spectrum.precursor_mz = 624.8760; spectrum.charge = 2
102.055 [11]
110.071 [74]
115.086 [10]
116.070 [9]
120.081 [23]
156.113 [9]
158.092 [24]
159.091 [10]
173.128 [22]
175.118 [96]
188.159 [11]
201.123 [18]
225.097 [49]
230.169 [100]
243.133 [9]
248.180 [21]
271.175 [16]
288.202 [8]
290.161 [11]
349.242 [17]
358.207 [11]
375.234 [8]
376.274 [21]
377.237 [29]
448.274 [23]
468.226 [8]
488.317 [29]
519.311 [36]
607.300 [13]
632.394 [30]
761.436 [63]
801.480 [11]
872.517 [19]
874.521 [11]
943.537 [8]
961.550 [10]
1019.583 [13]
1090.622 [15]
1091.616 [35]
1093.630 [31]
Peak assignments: {"y1": 175.118, "y2": 288.202, "y3": 375.234, "y4": 488.317, "y7": 801.480, "y8": 872.517, "b1": 377.237, "b2": 448.274, "b3": 519.311, "b4": 632.394, "b5": 761.436, "b6": 874.521, "b7": 961.550, "y1-NH3": 158.092, "y2-NH3": 271.175, "y3-NH3": 358.207, "b7-H2O": 943.537, "a1": 349.242, "int(IS-CO)": 173.128, "int(IS)": 201.123, "int(LE)": 243.133, "imm(E)": 102.055, "imm(F)": 120.081, "cleaved tag": 230.169}
Proposed peptide: (+229.16)-FAALEISLR
Confidence: firm
Alternative assignments: none found
Molecular formula: C55[13C]4H98N13[15N]O15; Monoisotopic mass: 1247.7441 Da; Precursor mass error: -5.3 ppm; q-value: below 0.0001; Protein match: Rho GTPase-activating protein 25 (Arhgap25, Q8BYW1); Protein positions: 604-612; Organism: Mus musculus; Observed mass: 1247.737 Da

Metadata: The sample under study is from Mus musculus. Experimental condition: material: CD4+ T cell blasts; extract: streptavidin affinity purification; mixed: p110δ-AviTag vs control pull-down, unstimulated vs TCR-stimulated. Digest: trypsin. Spectra were recorded on Q Exactive Plus using HCD fragmentation.